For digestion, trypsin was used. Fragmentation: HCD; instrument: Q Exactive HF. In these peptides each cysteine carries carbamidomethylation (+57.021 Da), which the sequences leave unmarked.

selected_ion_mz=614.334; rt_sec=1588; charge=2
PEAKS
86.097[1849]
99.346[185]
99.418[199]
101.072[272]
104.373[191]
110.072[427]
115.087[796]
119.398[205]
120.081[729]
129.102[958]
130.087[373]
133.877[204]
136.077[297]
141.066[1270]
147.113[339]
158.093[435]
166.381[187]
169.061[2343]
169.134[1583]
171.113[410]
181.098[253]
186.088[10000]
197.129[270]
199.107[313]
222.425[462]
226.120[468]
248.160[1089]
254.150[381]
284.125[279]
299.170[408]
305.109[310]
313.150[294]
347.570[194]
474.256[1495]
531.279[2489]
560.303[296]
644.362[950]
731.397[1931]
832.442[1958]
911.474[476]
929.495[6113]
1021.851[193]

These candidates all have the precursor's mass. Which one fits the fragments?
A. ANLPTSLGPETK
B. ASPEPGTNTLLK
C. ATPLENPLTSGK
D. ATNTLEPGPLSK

Final answer: A, ANLPTSLGPETK.

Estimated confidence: confident
Interpreted peaks: 147.113 = y1 +K | 248.160 = y2 +T | 474.256 = y4 +PE | 531.279 = y5 +G | 644.362 = y6 +L | 731.397 = y7 +S | 832.442 = y8 +T | 929.495 = y9 +P | 186.088 = b2 +AN | 299.170 = b3 +L | 129.102 = y1-H2O | 130.087 = y1-NH3 | 911.474 = y9-H2O | 169.061 = b2-NH3 | 158.093 = a2 | 171.113 = internal LG | 181.098 = internal PT-H2O | 199.107 = internal PT | 284.125 = internal GPE | 86.097 = imm. L/I